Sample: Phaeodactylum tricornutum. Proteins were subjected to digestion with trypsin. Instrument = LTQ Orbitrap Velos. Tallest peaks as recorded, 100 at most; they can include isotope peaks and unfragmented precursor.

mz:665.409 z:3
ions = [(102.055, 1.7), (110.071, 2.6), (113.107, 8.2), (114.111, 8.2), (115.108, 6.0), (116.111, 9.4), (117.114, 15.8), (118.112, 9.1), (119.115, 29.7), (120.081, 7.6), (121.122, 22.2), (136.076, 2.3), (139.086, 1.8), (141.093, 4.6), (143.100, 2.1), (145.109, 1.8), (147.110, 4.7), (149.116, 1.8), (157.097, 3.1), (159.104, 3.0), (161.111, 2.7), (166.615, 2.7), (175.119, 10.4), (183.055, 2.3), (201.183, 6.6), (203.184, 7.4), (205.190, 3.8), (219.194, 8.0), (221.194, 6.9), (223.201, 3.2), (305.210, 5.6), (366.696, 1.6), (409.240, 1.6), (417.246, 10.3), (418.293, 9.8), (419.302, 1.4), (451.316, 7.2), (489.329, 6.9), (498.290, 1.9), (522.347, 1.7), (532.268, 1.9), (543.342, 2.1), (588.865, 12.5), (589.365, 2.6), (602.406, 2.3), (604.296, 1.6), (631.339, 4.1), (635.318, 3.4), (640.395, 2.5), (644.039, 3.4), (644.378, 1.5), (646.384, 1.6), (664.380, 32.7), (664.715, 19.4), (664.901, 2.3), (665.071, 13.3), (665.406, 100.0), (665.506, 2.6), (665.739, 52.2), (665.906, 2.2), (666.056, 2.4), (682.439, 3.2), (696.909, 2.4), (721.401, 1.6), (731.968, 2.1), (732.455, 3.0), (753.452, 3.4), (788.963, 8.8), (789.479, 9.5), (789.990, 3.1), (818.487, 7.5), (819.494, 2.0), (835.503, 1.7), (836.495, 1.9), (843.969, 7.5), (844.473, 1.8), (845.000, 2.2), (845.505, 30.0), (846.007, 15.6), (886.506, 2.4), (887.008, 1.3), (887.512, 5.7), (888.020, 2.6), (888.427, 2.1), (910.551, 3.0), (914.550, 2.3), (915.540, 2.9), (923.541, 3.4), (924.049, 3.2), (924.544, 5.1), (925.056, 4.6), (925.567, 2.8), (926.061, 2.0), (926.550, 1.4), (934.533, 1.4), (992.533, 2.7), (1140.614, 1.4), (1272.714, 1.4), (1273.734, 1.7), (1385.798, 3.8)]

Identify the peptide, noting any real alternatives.
(+304.21)-LALTDLK(+304.21)VDIQ(+0.98)R - confident

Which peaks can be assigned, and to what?
tag reporter 113.107
tag reporter 114.111
tag reporter 115.108
tag reporter 116.111
tag reporter 117.114
tag reporter 118.112
tag reporter 119.115
tag reporter 121.122
y1 175.119
whole tag 305.210
y3 417.246
b1 418.293
b2 489.329
y4 532.268
y7(2+) 588.865
y7(2+) 13C 589.365
b3 602.406
y5 631.339
y8(2+) 646.384
precursor(3+) 665.406
precursor(3+) 13C 665.739
b7(2+) 682.439
y9(2+) 696.909
b8(2+) 731.968
y10(2+) 753.452
y11(2+) 788.963
b9(2+) 789.479
b5 818.487
b5 13C 819.494
b11(2+) 910.551
y8-H2O 1273.734

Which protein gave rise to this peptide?
Large ribosomal subunit protein eL14 domain-containing protein (PTTT1_LOCUS45614, A0A8J9SEM6), residues 57 to 68.

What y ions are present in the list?
y1, y3, y4, y5, y7, y8, y9, y10 and y11.

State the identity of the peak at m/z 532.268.
For m/z 532.268, the assignment is y4: the last 4 residues (DIQR), charge 1+.